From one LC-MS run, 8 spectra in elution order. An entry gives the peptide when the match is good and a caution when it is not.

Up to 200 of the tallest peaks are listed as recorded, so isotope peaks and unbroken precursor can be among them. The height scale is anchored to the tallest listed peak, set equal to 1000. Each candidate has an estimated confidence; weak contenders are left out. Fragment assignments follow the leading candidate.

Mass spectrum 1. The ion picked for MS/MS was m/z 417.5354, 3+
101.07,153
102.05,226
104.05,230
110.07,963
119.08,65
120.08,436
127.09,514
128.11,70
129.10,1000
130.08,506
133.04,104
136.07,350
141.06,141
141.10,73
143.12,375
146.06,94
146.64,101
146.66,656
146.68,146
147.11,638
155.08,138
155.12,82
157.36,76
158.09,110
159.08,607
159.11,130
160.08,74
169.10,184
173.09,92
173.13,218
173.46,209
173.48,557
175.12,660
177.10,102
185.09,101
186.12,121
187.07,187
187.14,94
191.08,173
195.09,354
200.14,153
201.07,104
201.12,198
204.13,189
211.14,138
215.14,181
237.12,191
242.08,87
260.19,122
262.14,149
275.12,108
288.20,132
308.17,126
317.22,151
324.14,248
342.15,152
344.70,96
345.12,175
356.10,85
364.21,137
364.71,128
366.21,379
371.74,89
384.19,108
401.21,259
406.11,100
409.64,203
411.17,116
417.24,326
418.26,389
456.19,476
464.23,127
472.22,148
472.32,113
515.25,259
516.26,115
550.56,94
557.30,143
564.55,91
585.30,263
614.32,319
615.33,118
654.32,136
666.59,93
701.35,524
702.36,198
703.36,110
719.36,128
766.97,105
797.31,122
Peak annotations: {"147.11": "y1 +K", "260.19": "y2 +L", "317.22": "y3 +G", "159.11": "y3²⁺", "195.09": "b2 +HG", "342.15": "b3 +F", "456.19": "b4 +N", "797.31": "b7 +PDE", "129.10": "y1-H2O", "130.08": "y1-NH3", "308.17": "int(HGL)", "102.05": "Imm-E", "110.07": "Imm-H", "120.08": "Imm-F"}
Match: HGFNPDEHGLK - 95%
Backbone bonds with an ion: 7 of 10

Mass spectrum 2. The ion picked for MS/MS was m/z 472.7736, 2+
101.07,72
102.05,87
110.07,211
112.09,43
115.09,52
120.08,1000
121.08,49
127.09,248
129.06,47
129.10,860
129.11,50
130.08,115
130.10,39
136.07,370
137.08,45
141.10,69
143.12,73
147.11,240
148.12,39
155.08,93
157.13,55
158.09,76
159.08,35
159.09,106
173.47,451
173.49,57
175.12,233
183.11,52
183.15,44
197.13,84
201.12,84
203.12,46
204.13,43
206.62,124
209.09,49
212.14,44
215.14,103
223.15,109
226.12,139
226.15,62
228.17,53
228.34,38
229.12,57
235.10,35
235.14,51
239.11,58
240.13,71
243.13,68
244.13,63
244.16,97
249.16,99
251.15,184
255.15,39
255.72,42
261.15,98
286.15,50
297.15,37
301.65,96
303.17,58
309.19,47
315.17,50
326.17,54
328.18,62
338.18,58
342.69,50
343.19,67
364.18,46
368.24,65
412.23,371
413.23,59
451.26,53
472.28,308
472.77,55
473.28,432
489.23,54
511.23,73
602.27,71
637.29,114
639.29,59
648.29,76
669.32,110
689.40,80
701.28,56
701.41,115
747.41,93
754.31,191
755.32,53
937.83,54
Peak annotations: {"147.11": "y1 +K", "261.15": "y2 +N", "244.16": "y4²⁺ +IL", "701.41": "y6 +VD", "244.13": "b2 +DK", "343.19": "b3 +V", "129.10": "y1-H2O", "130.08": "y1-NH3", "226.12": "b2-H2O", "472.77": "p²⁺", "130.10": "y1-H2O M+1", "148.12": "y1 M+1"}
Match: DKVDILNK - 60%; else other - 40%

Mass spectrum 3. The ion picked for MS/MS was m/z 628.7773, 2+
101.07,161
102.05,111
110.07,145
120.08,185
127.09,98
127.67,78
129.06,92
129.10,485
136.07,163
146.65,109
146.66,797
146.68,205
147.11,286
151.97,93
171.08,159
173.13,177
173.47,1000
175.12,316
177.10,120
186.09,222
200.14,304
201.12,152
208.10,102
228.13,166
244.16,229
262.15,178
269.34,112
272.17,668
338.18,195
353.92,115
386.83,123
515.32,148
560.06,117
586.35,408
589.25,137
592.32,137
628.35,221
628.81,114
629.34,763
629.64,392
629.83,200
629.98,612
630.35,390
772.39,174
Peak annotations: none
Match: no reliable match

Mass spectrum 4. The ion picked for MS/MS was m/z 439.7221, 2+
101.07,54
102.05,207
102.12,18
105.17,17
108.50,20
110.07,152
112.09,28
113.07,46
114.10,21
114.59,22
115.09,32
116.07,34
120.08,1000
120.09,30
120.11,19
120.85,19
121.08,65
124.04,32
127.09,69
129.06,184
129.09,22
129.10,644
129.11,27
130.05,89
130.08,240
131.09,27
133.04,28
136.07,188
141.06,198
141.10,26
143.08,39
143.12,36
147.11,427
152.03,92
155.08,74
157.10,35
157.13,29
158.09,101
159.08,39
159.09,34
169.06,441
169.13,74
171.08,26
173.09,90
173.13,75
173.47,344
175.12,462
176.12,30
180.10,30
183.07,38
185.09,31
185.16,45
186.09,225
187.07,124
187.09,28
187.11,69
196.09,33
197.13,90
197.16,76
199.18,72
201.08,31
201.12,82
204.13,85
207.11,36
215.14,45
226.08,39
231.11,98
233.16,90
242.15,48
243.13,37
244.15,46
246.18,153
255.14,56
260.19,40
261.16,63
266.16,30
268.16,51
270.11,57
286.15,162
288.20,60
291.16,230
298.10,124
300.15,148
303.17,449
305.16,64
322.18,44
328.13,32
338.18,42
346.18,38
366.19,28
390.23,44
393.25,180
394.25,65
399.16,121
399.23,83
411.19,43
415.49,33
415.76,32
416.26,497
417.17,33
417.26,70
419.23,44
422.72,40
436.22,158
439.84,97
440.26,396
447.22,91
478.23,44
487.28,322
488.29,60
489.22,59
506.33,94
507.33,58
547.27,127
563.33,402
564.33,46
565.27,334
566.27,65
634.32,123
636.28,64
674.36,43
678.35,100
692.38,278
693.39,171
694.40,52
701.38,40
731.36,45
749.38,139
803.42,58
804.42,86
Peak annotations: {"175.12": "y1 +R", "303.17": "y2 +Q", "416.26": "y3 +L", "563.33": "y4 +F", "749.38": "y6 +GE", "187.07": "b2 +EG", "158.09": "y1-NH3", "286.15": "y2-NH3", "399.23": "y3-NH3", "674.36": "y5-H2O", "366.19": "y6-H2O²⁺", "169.06": "b2-H2O", "298.10": "b3-H2O", "102.05": "a1", "159.08": "a2", "447.22": "int(GEFL)", "101.07": "Imm-Q", "112.09": "Imm-R-NH3", "120.08": "Imm-F", "129.11": "Imm-R", "176.12": "y1 M+1", "417.26": "y3 M+1", "564.33": "y4 M+1"}
Match: EGEFLQR - 95%
Backbone bonds with an ion: 6 of 6

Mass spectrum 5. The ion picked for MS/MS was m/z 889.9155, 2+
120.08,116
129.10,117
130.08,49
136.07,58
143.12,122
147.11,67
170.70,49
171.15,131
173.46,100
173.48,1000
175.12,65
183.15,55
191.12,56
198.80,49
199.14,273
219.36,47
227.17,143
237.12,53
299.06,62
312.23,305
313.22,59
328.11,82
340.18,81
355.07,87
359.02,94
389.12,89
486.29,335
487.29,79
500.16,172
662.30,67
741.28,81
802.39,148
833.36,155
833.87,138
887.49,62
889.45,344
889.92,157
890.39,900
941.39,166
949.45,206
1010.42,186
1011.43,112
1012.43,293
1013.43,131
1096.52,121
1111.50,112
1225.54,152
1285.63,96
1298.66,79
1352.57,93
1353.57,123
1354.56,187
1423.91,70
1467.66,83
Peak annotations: {"147.11": "y1 +K", "486.29": "y4 +PLE", "802.39": "y7 +SND", "949.45": "y8 +F", "1096.52": "y9 +F", "833.36": "y14²⁺", "129.10": "y1-H2O", "130.08": "y1-NH3", "183.15": "a2", "120.08": "Imm-F", "487.29": "y4 M+1", "833.87": "y14²⁺ M+1"}
Match: IPDDQNFFSNDPLEK - 90%
Backbone bonds with an ion: 6 of 14

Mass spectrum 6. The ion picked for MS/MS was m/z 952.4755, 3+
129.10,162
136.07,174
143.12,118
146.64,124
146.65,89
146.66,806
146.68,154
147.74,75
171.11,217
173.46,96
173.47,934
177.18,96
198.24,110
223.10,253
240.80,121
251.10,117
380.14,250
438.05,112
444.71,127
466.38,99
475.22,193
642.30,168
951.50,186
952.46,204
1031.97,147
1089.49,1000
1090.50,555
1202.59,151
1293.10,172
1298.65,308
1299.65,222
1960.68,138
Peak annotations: none
Match: none found

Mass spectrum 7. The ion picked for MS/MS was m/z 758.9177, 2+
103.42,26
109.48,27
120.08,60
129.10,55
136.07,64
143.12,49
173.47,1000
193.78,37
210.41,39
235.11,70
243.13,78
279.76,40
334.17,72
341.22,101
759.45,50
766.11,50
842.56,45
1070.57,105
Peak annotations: {"1070.57": "y9", "235.11": "b2 +SF", "334.17": "b3 +V", "129.10": "y1-H2O", "120.08": "Imm-F"}
Match: SFVLPEEIIQDVK - 55%; else other - 45%

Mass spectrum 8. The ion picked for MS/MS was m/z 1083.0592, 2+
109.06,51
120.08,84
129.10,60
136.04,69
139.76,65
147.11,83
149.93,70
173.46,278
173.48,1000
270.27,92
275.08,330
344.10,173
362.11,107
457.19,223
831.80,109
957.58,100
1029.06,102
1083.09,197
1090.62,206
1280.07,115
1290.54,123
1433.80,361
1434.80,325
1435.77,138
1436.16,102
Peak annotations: {"147.11": "y1 +K", "1090.62": "y10", "1433.80": "y13 +PVF", "275.08": "b2 +NC[+57.0215]", "362.11": "b3 +S", "129.10": "y1-H2O", "344.10": "b3-H2O", "457.19": "b4-H2O", "120.08": "Imm-F", "1434.80": "y13 M+1"}
Match: NC[+57.0215]SIEQPVFAANYIQGLIK - 90%
Backbone bonds with an ion: 5 of 18

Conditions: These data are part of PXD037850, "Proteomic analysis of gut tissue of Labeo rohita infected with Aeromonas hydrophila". The biological material was derived from Labeo rohita. Proteomic comparison of intestine tissue of Labeo rohita (rohu) infected with Aeromonas hydrophila versus PBS-injected controls, sampled 48 hours after challenge. Label-free discovery proteomics on four pooled samples per group, with targeted SRM validation. Sample details: material: intestine tissue; treatment: vehicle (PBS injection); time: 48 hours post infection. Protease: trypsin. The measurements used Orbitrap Fusion as the mass spectrometer and HCD for fragmentation.